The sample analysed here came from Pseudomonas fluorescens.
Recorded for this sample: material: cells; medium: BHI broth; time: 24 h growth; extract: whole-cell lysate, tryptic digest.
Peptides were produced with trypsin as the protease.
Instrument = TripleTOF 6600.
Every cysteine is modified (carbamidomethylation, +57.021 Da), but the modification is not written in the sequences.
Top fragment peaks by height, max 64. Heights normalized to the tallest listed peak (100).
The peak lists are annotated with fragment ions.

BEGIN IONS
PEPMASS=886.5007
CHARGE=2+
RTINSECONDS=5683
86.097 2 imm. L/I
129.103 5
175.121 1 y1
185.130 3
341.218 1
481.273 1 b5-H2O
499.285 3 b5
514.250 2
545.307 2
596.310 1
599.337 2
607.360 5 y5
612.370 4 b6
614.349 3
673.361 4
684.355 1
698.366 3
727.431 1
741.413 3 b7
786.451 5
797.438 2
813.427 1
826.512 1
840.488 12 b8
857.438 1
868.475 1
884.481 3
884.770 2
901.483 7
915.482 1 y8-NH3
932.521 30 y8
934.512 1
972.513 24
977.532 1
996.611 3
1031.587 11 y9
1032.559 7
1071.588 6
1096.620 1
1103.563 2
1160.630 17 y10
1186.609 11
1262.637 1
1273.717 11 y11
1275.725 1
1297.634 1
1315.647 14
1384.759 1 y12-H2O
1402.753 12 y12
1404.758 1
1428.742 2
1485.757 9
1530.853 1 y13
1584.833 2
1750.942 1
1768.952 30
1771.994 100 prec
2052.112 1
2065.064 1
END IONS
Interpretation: AGIKELEVPLDYVLGR [tentative, 50%]; alternatively AGLKELEVPLDYVLGR [tentative, 50%]
I/L variants: identical fragment masses.
Neutral mass: 1770.987 Da